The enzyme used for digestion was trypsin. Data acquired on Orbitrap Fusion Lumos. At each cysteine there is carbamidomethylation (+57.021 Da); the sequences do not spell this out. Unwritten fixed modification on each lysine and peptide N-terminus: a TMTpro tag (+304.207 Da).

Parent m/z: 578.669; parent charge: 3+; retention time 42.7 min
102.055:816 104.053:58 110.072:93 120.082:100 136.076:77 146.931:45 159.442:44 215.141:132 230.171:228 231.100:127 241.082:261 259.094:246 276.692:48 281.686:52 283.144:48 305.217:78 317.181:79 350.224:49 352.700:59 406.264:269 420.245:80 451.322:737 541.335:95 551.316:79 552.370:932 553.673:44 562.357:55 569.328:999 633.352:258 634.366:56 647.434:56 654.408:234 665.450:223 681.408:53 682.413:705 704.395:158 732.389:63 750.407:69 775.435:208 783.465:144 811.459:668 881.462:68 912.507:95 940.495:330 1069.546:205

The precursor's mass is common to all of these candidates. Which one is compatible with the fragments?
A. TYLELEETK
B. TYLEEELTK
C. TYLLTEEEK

The answer is B.

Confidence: 99%
Explained peaks: 102.055: immonium E | 136.076: immonium Y | 215.141: LT internal | 231.100: EE-CO internal | 241.082: EE-H2O internal | 259.094: EE internal | 276.692: y2^2 | 305.217: cleaved tag | 406.264: b1 | 451.322: y1 | 541.335: a2 | 551.316: b2-H2O | 552.370: y2 | 569.328: b2 | 654.408: a3 | 665.450: y3 | 682.413: b3 | 783.465: a4 | 811.459: b4 | 912.507: a5 | 940.495: b5 | 1069.546: b6